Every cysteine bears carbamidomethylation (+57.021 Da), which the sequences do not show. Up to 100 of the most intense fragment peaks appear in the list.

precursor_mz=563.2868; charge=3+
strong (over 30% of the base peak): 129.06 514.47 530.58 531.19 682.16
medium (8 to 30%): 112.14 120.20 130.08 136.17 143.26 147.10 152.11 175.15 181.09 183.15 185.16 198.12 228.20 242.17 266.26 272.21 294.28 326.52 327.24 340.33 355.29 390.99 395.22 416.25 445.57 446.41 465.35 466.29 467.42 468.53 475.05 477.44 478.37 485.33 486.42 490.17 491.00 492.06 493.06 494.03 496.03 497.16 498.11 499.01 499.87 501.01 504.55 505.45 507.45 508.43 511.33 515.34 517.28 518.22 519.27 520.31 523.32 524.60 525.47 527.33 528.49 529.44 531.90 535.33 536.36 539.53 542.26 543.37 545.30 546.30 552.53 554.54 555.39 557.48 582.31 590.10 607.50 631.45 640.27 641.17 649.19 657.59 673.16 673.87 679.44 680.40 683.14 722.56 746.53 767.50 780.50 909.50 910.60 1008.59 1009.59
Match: VKT[+79.9663]TGIVETHFTFK, probability 60%; alternatively VKTT[+79.9663]GIVETHFTFK, probability 35%
Annotation (best match):
129.06 → y1-H2O
682.16 → y12-H3PO4^2+
147.10 → y1
228.20 → b2
542.26 → y4
395.22 → y3
780.50 → y6
505.45 → b9^2+
909.50 → y7
590.10 → y10^2+
680.40 → b6
1008.59 → y8
679.44 → y5
294.28 → y2

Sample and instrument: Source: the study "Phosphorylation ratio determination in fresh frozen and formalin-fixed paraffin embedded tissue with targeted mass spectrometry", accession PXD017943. Species of origin: Homo sapiens. Conditions of this sample: material: fresh frozen brain tissue; clinical group: normal brain. These spectra were measured on Orbitrap Fusion Lumos. The fragment scans are low resolution (about ±0.5 m/z).